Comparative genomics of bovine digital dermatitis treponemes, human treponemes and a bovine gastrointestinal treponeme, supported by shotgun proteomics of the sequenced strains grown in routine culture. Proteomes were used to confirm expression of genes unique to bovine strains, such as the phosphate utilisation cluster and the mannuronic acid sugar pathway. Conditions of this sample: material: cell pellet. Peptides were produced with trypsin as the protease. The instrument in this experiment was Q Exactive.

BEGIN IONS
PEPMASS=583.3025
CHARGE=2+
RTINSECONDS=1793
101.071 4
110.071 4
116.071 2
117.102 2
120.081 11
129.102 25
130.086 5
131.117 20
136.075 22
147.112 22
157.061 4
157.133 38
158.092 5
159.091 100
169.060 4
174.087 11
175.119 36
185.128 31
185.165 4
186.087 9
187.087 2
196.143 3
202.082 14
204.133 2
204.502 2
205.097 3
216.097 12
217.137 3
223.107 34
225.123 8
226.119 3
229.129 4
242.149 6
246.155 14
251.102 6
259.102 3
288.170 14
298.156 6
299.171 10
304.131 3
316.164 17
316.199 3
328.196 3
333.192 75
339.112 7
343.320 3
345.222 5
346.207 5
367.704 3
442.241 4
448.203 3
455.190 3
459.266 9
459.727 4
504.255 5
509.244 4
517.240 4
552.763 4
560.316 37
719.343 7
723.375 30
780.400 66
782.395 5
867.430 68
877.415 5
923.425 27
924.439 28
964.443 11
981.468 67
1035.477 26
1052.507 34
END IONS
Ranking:
1) IANSGYTNVAR (confidence 99%)
Calculated monoisotopic mass: 1164.5887 Da
Precursor mass error: +1.5 ppm
Matched intensity: 52%
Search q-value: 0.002
Neutral mass: 1164.590 Da
Identified fragments:
* 136.075 = imm. Y
* 157.133 = a2
* 158.092 = y1-NH3
* 174.087 = internal NS-CO
* 175.119 = y1
* 185.128 = b2
* 186.087 = internal AN
* 202.082 = internal NS
* 216.097 = internal TN
* 229.129 = y2-NH3
* 246.155 = y2
* 259.102 = internal NSG
* 299.171 = b3
* 328.196 = y3-NH3
* 345.222 = y3
* 442.241 = y4-NH3
* 459.266 = y4
* 560.316 = y5
* 723.375 = y6
* 780.400 = y7
* 867.430 = y8
* 964.443 = y9-NH3
* 981.468 = y9
* 1035.477 = y10-NH3
* 1052.507 = y10